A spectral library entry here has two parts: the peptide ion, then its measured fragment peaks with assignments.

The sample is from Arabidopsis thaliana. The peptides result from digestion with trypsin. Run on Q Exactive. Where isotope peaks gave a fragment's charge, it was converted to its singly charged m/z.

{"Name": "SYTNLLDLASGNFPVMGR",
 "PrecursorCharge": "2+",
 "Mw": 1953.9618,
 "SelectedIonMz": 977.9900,
 "moz": [137.145,176.363,201.433,223.106,228.133,232.139,239.520,262.810,270.119,317.436,363.179,375.938,406.804,442.262,448.177,455.610,456.288,456.323,458.659,469.501,479.947,488.282,559.299,581.785,594.691,675.333,683.174,685.670,877.430,964.462,1035.496,1077.817,1148.582,1263.606,1376.689,1406.493,1678.477],
 "height": [4.7,5.4,5.8,8.5,6.7,6.7,6.4,7.0,7.5,7.1,13.3,12.5,8.3,8.1,13.8,8.3,18.8,11.8,7.1,7.8,8.1,9.3,67.0,9.4,9.0,8.5,8.3,10.4,47.6,76.9,100.0,30.7,17.4,87.1,12.4,11.6,11.4],
 "annotation": ["","","","a2","int NL","y2","","","","","y3","","","int TNLL","b4-18","","","","","","","","y5","","","b6-17","","","y8","y9","y10","","y11","y12","y13","",""]}
Confidence in the match: firm

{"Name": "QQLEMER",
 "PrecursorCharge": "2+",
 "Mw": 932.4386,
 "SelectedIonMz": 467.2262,
 "moz": [122.080,123.041,123.080,129.065,129.101,131.080,136.075,146.091,157.060,158.092,159.076,171.054,173.128,175.118,193.083,197.077,201.086,202.081,209.077,211.118,212.102,212.616,215.138,219.098,219.573,223.093,235.129,237.108,239.112,240.096,243.133,279.119,281.099,293.134,295.114,295.150,304.160,307.150,309.128,309.359,333.741,337.160,374.473,377.322,393.186,399.200,403.227,407.202,407.239,410.697,435.201,449.212,449.707,523.510,527.288,532.267,546.229,564.241,645.351,677.324,732.383,788.357,805.386,915.431],
 "height": [35.8,6.6,8.1,12.5,5.4,3.2,7.4,3.9,6.1,6.6,3.4,2.8,3.5,33.5,8.3,3.4,3.3,6.2,13.6,6.0,5.7,4.0,6.1,3.6,4.0,26.7,3.8,8.3,8.1,13.4,8.0,6.6,4.6,4.1,9.2,13.6,18.9,4.9,5.2,4.1,3.9,5.7,3.8,3.9,5.3,3.9,8.5,11.8,7.9,4.4,37.8,10.5,21.0,4.3,4.4,26.7,8.8,59.9,6.2,91.3,36.3,4.5,5.1,100.0],
 "annotation": ["","","","","","","","","","y1-17","","","","y1","","","","","","","","","","","","","","","b2-18","b2-17","","","","","","","y2","","","","","","","","","","","","","","y3","","","","","","y4-18","y4","","y5","","y6-17","y6",""]}
Confidence in the match: firm

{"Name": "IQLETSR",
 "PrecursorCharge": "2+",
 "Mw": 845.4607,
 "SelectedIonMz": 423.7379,
 "moz": [120.081,131.118,140.836,142.442,147.113,156.464,156.945,157.601,175.119,176.359,201.123,203.715,220.955,222.929,225.123,231.677,236.029,239.150,242.150,247.108,248.111,292.927,327.201,358.191,363.199,373.319,376.354,453.006,453.035,465.307,492.243,526.081,605.326,672.907,716.358,718.282,733.385],
 "height": [2.5,7.9,1.7,1.9,3.4,2.0,1.9,2.3,3.9,2.2,4.0,2.6,2.2,2.3,7.4,2.3,2.3,2.7,9.5,3.4,7.0,5.4,21.9,9.6,3.6,2.7,2.6,5.6,4.0,3.4,16.7,3.1,100.0,2.9,10.9,3.5,17.5],
 "annotation": ["","","","","","","","","y1","","","","","","b2-17","","","","b2","","","","","y6-18^2+","y3","","","","","","y4","","y5","","y6-17","","y6"]}
Confidence in the match: firm